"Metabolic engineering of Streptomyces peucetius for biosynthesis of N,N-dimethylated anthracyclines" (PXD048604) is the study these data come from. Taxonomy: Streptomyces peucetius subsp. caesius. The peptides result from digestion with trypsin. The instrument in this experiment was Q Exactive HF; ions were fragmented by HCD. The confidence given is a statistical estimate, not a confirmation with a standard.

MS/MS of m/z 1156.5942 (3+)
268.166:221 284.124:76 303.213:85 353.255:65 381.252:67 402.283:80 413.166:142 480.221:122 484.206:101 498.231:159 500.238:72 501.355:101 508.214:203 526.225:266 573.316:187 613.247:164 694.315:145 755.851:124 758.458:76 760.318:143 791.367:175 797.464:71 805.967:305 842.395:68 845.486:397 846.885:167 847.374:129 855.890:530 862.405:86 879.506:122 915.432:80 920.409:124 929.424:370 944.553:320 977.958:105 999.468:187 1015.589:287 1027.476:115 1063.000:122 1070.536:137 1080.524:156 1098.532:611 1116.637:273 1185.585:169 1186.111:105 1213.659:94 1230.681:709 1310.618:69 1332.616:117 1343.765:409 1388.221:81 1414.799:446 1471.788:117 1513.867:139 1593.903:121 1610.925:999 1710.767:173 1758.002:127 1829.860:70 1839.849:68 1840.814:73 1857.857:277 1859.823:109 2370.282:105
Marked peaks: 303.213 (y2 +KR), 402.283 (y3 +V), 501.355 (y4 +V), 758.458 (y6 +QE), 845.486 (y7 +S), 944.553 (y8 +V), 1015.589 (y9 +A), 1116.637 (y10 +T), 1230.681 (y11 +N), 1343.765 (y12 +I), 1414.799 (y13 +A), 1513.867 (y14 +V), 1610.925 (y15 +P), 805.967 (y15++), 1758.002 (y16 +F), 879.506 (y16++), 1471.788 (y28++), 526.225 (b5), 694.315 (b7 +PA), 791.367 (b8 +P), 862.405 (b9 +A), 999.468 (b10 +H), 500.238 (b10++), 1098.532 (b11 +V), 1310.618 (b13 +PD), 755.851 (b15++ +AE), 1710.767 (b17 +AE), 855.890 (b17++), 1857.857 (b18 +F), 929.424 (b18++), 977.958 (b19++ +P), 1027.476 (b20++ +V), 1063.000 (b21++ +A), 1213.659 (y11-NH3), 1593.903 (y15-NH3), 797.464 (y15-NH3++), 284.124 (b3-H2O), 508.214 (b5-H2O), 1080.524 (b11-H2O), 846.885 (b17-H2O++), 1839.849 (b18-H2O), 920.409 (b18-H2O++), 498.231 (a5), 1070.536 (a11), 268.166 (int PVA), 381.252 (int PVAI), 413.166 (int PDAE), 484.206 (int PDAEA), 573.316 (int PAPAHV), 613.247 (int PDAEAE)
Proposed sequence: EATSHPAPAHVPDAEAEFPVAINTAVSQEVVKR
Confidence in the match: 0.99
Close rivals: none
Modified residues: none
Mass error: +3.7 ppm
Share of listed intensity explained: 88%
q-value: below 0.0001
Measured neutral mass: 3466.761 Da